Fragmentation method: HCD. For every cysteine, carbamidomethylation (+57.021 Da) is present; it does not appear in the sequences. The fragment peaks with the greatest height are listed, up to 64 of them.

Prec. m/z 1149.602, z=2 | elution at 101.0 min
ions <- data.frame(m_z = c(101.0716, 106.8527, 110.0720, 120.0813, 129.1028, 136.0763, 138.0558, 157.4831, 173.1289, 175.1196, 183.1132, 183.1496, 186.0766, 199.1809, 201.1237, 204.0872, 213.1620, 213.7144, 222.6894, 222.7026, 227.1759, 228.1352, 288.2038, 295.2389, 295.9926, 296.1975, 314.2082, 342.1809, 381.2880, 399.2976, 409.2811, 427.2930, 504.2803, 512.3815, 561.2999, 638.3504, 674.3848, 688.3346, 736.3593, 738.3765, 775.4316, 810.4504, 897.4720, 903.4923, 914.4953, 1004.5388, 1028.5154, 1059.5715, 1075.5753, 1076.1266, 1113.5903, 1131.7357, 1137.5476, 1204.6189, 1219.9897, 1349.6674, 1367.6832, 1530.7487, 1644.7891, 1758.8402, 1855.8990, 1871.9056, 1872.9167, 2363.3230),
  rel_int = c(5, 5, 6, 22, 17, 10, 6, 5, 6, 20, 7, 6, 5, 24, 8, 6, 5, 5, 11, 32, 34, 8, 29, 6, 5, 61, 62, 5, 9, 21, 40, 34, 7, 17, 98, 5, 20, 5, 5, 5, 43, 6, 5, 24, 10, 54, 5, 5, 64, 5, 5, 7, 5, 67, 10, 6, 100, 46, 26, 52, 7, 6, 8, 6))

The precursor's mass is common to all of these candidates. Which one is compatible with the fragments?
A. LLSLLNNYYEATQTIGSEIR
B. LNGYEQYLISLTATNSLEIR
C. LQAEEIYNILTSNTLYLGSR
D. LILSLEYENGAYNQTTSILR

Answer: A
The b and y ion matches total 18 for A, 5 for B, 1 for C and 7 for D.

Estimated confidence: 99%
Explained peaks:
ion	m/z
y12	1367.6832
y5	561.2999
y11	1204.6189
y10	1075.5753
b3	314.2082
b3-H2O	296.1975
y9	1004.5388
y15	1758.8402
y13	1530.7487
y7	775.4316
b4-H2O	409.2811
b2	227.1759
b4	427.2930
y2	288.2038
y14	1644.7891
y8	903.4923
a2	199.1809
a4	399.2976
y6	674.3848
y1	175.1196
b8-NH3	914.4953
imm. Y	136.0763
y16 iso1	1872.9167
int LS	201.1237
int LN	228.1352
int LS-H2O	183.1132
y4	504.2803
int LS-CO	173.1289
y16	1871.9056
y12-H2O	1349.6674
int LNN	342.1809
imm. Q	101.0716